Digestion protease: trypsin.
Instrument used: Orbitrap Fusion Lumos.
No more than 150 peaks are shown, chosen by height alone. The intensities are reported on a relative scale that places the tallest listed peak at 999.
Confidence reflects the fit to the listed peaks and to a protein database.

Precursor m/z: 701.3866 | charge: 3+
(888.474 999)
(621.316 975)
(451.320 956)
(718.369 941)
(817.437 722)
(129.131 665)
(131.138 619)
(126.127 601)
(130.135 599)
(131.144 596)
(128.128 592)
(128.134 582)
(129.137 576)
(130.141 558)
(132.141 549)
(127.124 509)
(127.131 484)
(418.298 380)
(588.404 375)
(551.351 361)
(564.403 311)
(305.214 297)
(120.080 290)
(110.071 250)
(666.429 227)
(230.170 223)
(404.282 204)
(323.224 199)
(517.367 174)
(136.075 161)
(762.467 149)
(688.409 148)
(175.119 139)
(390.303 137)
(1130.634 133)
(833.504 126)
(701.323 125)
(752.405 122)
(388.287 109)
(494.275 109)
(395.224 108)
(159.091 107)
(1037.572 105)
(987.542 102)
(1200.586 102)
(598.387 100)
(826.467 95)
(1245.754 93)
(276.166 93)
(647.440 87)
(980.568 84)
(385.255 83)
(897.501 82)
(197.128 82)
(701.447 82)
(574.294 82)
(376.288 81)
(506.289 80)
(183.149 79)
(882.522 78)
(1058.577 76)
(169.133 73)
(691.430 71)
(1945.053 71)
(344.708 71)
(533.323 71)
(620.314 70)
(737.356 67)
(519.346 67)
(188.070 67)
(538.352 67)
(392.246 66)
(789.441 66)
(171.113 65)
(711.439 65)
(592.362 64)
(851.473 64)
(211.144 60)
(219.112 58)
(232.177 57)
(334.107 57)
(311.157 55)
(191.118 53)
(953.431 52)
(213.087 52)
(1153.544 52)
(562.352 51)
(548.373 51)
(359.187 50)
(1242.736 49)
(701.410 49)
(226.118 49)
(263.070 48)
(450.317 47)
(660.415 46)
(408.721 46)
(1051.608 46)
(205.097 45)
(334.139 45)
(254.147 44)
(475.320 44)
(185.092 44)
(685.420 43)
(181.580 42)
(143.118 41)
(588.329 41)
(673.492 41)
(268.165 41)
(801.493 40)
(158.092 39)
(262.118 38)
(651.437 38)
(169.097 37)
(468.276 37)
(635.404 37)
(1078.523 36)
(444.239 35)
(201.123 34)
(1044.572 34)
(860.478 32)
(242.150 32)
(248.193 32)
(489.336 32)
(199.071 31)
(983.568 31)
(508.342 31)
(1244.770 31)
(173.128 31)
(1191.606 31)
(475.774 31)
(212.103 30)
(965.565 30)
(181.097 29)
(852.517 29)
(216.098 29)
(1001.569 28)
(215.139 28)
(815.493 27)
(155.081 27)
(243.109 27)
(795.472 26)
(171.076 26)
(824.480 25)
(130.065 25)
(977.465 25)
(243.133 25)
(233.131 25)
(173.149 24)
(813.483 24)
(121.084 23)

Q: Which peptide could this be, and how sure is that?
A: [TMTpro]-SNDPVAVAFADM[Oxidation]LK[TMTpro] - confident

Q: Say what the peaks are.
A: 120.080 [imm. F], 121.084 [imm. F iso1], 126.127 [reporter ion], 127.124 [reporter ion], 127.131 [reporter ion], 128.128 [reporter ion], 128.134 [reporter ion], 129.131 [reporter ion], 129.137 [reporter ion], 130.135 [reporter ion], 130.141 [reporter ion], 131.138 [reporter ion], 131.144 [reporter ion], 132.141 [reporter ion], 143.118 [internal-VA-CO], 169.133 [internal-PV-CO], 171.113 [internal-VA], 185.092 [internal-DP-CO], 191.118 [internal-AF-CO], 197.128 [internal-PV], 213.087 [internal-DP], 219.112 [internal-AF], 242.150 [internal-AVA], 263.070 [internal-DM[Oxidation]], 268.165 [internal-PVA], 305.214 [tag ion], 334.107 [internal-ADM[Oxidation]], 334.139 [internal-FAD], 392.246 [b1], 451.320 [y1], 506.289 [b2], 564.403 [y2], 621.316 [b3], 647.440 [y3-CH4SO], 711.439 [y3], 718.369 [b4], 762.467 [y4-CH4SO], 789.441 [a5], 817.437 [b5], 826.467 [y4], 833.504 [y5-CH4SO], 860.478 [a6], 888.474 [b6], 897.501 [y5], 980.568 [y6-CH4SO], 987.542 [b7], 1044.572 [y6], 1051.608 [y7-CH4SO], 1058.577 [b8]